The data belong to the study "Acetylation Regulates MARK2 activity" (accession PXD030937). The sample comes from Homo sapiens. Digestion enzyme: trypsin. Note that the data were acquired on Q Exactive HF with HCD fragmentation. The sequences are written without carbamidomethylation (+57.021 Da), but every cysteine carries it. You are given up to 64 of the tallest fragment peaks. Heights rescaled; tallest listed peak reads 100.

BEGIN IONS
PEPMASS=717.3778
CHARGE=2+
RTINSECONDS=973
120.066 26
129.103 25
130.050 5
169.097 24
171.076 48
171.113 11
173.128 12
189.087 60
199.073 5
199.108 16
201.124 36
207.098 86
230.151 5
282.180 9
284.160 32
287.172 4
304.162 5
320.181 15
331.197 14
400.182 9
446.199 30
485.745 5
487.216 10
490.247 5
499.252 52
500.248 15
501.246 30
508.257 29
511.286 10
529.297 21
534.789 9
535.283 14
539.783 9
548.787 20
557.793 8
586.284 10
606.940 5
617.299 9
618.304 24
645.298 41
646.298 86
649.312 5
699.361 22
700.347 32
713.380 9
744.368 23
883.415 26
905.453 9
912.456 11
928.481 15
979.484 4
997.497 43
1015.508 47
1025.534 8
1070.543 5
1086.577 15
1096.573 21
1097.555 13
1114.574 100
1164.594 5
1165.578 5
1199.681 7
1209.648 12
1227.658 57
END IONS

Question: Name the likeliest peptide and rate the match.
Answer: KTTPTPSTNSVLST
Chance of being right: 0.99

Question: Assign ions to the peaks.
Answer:
  120.066 y1
  171.113 TP-CO internal
  173.128 LS-CO internal
  189.087 y2-H2O
  199.108 TP internal
  201.124 LS internal
  207.098 y2
  230.151 b2
  320.181 y3
  331.197 b3
  400.182 PSTN internal
  487.216 PSTNS internal
  499.252 b10-H2O^2
  508.257 b10^2
  511.286 b5-H2O
  529.297 b5
  548.787 b11-H2O^2
  557.793 b11^2
  586.284 PSTNSV internal
  713.380 b7
  905.453 y9
  928.481 b9
  997.497 b10-H2O
  1015.508 b10
  1086.577 a11
  1096.573 b11-H2O
  1097.555 b11-NH3
  1114.574 b11
  1209.648 b12-H2O
  1227.658 b12

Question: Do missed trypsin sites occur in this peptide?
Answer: The number of missed sites is 1: after K1.